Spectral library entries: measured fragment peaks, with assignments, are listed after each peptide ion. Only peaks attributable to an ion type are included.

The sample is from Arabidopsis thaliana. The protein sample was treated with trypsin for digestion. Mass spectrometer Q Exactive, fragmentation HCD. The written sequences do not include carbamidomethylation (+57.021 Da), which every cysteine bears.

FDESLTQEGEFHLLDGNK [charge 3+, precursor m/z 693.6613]
[744.860, 100] = y13^2+i,
[263.102, 96] = b2,
[744.360, 75] = y13^2,
[844.419, 65] = y15^2,
[908.941, 53] = y16^2,
[235.108, 44] = a2,
[433.204, 40] = y4,
[318.179, 40] = y3,
[685.329, 35] = y12-NH3^2,
[800.901, 35] = y14^2,
[966.454, 34] = y17^2,
[1258.604, 33] = y11,
[392.146, 30] = b3,
[479.177, 28] = b4,
[943.508, 20] = y8,
[1386.657, 19] = y12,
[899.941, 19] = y16-H2O^2
Confidence: firm

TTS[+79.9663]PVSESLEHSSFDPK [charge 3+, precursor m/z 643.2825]
[244.166, 100] = y2,
[779.873, 17] = y14^2,
[203.103, 15] = b2,
[175.108, 14] = a2,
[842.840, 9] = b15^2,
[681.812, 9] = y12^2,
[226.155, 8] = y2-H2O,
[863.372, 7] = y15^2,
[814.884, 6] = y15-H3PO4^2+i,
[370.102, 6] = b3,
[814.382, 5] = y15-H3PO4^2,
[185.092, 4] = b2-H2O,
[637.608, 4] = prec-NH3^3,
[169.134, 4] = int PV-CO,
[731.349, 3] = y13^2,
[680.328, 3] = y6,
[197.128, 3] = int PV,
[352.090, 3] = b3-H2O,
[1362.621, 3] = y12,
[637.282, 2] = prec-H2O^3,
[573.774, 2] = y10^2,
[520.251, 2] = y14^3,
[854.372, 2] = y15-H2O^2,
[364.128, 2] = int S[+79.9663]PV,
[817.391, 2] = y7
Confidence: firm

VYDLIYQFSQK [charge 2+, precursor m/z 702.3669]
[800.394, 100] = y6,
[1141.588, 73] = y9,
[235.144, 73] = a2,
[378.166, 72] = b3,
[913.478, 50] = y7,
[263.140, 27] = b2,
[491.251, 24] = b4,
[1026.563, 24] = y8,
[509.272, 21] = y4,
[362.204, 21] = y3,
[637.327, 18] = y5,
[1304.653, 16] = y10,
[392.182, 13] = int YDL,
[463.255, 12] = a4,
[604.335, 11] = b5,
[229.118, 10] = int DL,
[620.305, 10] = y5-NH3,
[279.098, 10] = int YD,
[292.130, 8] = int YQ,
[342.203, 8] = int DLI,
[147.113, 7] = y1,
[201.123, 7] = int DL-CO,
[258.145, 7] = y2-NH3,
[505.268, 6] = y8-NH3^2
Confidence: firm